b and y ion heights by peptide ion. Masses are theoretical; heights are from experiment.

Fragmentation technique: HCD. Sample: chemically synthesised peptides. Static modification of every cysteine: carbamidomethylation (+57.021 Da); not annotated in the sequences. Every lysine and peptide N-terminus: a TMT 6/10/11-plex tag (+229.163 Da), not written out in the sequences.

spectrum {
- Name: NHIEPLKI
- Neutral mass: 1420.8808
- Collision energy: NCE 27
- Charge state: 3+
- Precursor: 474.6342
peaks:
132.102|20 = y1
241.140|130 = b2²⁺
297.682|280 = b3²⁺
344.213|20 = b1
350.252|559 = y4²⁺
362.203|999 = b4²⁺
410.729|140 = b5²⁺
414.773|20 = y5²⁺
467.271|30 = b6²⁺
481.272|629 = b2
489.360|250 = y2
594.356|110 = b3
602.444|90 = y3
699.497|799 = y4
723.399|330 = b4
828.539|160 = y5
}

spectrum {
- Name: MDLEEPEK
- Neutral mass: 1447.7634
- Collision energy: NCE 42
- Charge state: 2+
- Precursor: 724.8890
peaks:
361.211|190 = b1
376.276|440 = y1
476.238|999 = b2
505.318|60 = y2
589.322|200 = b3
602.371|539 = y3
718.364|360 = b4
731.414|70 = y4
847.407|160 = b5
860.456|30 = y5
944.460|20 = b6
973.540|30 = y6
1073.502|10 = b7
1088.567|20 = y7
}

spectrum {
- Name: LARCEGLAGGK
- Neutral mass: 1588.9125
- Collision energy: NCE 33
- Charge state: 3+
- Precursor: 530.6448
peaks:
285.700|90 = b3²⁺
343.254|50 = b1
376.276|280 = y1
430.237|509 = b5²⁺
433.297|240 = y2
458.747|200 = b6²⁺
490.319|999 = y3
515.289|290 = b7²⁺
550.808|330 = b8²⁺
561.356|879 = y4
579.319|90 = b9²⁺
607.829|90 = b10²⁺
624.340|290 = y10²⁺
674.440|80 = y5
731.461|380 = y6
859.466|60 = b5
1020.535|60 = y8
}

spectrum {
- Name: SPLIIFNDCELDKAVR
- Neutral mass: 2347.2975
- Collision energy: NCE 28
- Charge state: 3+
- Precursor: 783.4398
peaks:
175.119|200 = y1
317.202|340 = b1
345.224|30 = y3
351.745|999 = y4²⁺
409.258|30 = y5²⁺
465.800|120 = y6²⁺
527.339|60 = b3
530.322|40 = y7²⁺
610.337|639 = y8²⁺
640.423|130 = b4
667.850|30 = y9²⁺
702.482|20 = y4
724.872|30 = y10²⁺
753.507|120 = b5
798.406|90 = y11²⁺
854.948|70 = y12²⁺
900.576|20 = b6
911.490|20 = y13²⁺
968.032|20 = y14²⁺
1016.559|360 = y15²⁺
1038.066|30 = b14²⁺
1059.636|20 = y7
1087.600|130 = b15²⁺
1129.646|130 = b8
1646.830|40 = b12
}

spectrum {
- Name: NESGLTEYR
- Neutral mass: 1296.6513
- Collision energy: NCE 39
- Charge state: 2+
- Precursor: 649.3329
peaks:
175.119|450 = y1
338.182|999 = y2
341.182|20 = y5²⁺
344.213|180 = b1
467.225|40 = y3
473.256|190 = b2
560.288|90 = b3
568.273|30 = y4
617.309|320 = b4
681.357|20 = y5
730.393|300 = b5
738.378|60 = y6
825.410|210 = y7
831.441|230 = b6
954.453|90 = y8
960.484|360 = b7
}

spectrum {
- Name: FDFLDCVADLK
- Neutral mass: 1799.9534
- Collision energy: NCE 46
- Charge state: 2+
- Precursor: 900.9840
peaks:
376.276|230 = y1
377.239|180 = b1
489.360|320 = y2
492.266|999 = b2
604.387|50 = y3
639.334|250 = b3
675.424|60 = y4
752.418|90 = b4
774.492|10 = y5
867.445|330 = b5
934.523|20 = y6
1027.476|70 = b6
1126.544|20 = b7
1312.608|20 = b9
}